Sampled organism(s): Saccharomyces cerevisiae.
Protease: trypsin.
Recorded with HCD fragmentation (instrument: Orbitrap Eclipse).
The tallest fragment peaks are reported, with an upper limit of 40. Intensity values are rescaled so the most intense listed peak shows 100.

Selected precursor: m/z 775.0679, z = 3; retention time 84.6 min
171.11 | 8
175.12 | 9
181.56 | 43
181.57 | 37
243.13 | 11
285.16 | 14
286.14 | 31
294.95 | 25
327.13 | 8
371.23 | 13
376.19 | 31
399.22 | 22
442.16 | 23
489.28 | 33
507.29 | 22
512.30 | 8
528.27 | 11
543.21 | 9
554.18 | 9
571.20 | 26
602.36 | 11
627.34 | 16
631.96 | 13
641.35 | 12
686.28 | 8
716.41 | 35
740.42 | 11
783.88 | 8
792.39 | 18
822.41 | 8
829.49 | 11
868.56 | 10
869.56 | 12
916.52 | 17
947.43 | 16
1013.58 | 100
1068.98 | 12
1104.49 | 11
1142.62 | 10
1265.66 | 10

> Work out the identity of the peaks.
y1 = 175.12, y4 = 376.19, y5 = 489.28, y6 = 602.36, y7 = 716.41, y8 = 829.49, y9 = 916.52, y10 = 1013.58, y10^2+ = 507.29, y11 = 1142.62, y15^2+ = 792.39, b2 = 171.11, b3 = 286.14, b4 = 399.22, b6 = 641.35, b7 = 740.42, y15-NH3^2+ = 783.88, a4 = 371.23, internal-IE = 243.13, internal-PDN = 327.13, internal-PDND = 442.16, internal-PDNDE = 571.20

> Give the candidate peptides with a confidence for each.
GLDIIEVPDNDEPSLNLLSGGR, secure